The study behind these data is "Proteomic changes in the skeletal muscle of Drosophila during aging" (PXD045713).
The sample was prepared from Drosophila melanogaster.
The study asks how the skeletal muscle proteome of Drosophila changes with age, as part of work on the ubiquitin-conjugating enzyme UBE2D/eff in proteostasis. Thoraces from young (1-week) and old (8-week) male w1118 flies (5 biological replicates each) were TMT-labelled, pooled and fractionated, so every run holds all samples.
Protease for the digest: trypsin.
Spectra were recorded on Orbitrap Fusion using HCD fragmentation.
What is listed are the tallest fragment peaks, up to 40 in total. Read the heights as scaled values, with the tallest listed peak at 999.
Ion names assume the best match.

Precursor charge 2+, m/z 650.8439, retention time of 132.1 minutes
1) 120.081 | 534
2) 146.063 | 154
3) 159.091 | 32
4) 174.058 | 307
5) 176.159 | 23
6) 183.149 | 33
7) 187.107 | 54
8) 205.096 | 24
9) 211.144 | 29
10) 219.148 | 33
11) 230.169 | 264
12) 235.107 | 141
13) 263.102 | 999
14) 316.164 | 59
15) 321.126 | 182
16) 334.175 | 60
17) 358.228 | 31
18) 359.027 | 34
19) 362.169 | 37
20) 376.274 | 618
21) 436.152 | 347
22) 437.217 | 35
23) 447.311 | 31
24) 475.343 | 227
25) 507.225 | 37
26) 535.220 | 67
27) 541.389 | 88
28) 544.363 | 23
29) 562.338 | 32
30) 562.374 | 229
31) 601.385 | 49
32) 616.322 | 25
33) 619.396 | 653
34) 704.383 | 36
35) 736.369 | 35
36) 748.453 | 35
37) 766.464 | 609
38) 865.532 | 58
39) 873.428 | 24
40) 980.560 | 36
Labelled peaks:
376.27,y(1)
475.34,y(2)
562.37,y(3)
619.40,y(4)
766.46,y(5)
865.53,y(6)
980.56,y(7)
174.06,b(1)
321.13,b(2)
436.15,b(3)
535.22,b(4)
544.36,y(3)-H2O
601.39,y(4)-H2O
748.45,y(5)-H2O
146.06,a(1)
507.23,a(4)
187.11,int(SV)
205.10,int(FG)
235.11,int(FD-CO)
263.10,int(FD)
362.17,int(FDV)
120.08,immonium F
230.17,cleaved tag
Peptide call: [Acetyl]-MFDVFGSVK[TMT6plex] (99%)
Elemental formula: C58[13C]4H94N11[15N]O16S | Calculated mass: 1299.6736 Da | Intensity explained: 90% | Taxon: Drosophila melanogaster